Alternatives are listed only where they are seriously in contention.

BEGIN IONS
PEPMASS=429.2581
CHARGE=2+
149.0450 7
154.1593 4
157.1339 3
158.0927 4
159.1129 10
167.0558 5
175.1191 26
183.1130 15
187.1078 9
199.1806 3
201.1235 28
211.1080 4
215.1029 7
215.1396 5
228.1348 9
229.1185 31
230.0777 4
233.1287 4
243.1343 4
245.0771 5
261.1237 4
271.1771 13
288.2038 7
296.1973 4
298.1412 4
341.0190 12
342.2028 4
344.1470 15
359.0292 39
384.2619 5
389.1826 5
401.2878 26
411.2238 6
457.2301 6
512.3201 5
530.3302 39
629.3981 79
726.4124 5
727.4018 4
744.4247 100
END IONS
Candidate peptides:
1. IDVEILR [0.90]
Formula: C38H68N10O12; Theoretical neutral mass: 856.5018 Da; Precursor mass error: -0.2 ppm; Share of listed intensity explained: 75%; Precursor neutral mass: 856.502 Da; Residues the ladder does not order: none
Matched peaks: 175.1191 is y1 | 288.2038 is y2 | 401.2878 is y3 | 530.3302 is y4 | 629.3981 is y5 | 744.4247 is y6 | 229.1185 is b2 | 457.2301 is b4 | 158.0927 is y1-17 | 271.1771 is y2-17 | 384.2619 is y3-17 | 512.3201 is y4-18 | 726.4124 is y6-18 | 727.4018 is y6-17 | 211.1080 is b2-18 | 201.1235 is a2 | 187.1078 is DV-28 internal | 215.1029 is DV internal | 215.1396 is EI-28 internal | 243.1343 is EI internal | 342.2028 is VEI internal | 344.1470 is DVE internal

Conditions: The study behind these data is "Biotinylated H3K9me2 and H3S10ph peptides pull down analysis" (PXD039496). Origin (species): Mus musculus. The peptides result from digestion with trypsin. The peptides were measured on Orbitrap Fusion Lumos. The peak lists were processed by MaxQuant, which moves fragments of known charge to their 1+ m/z.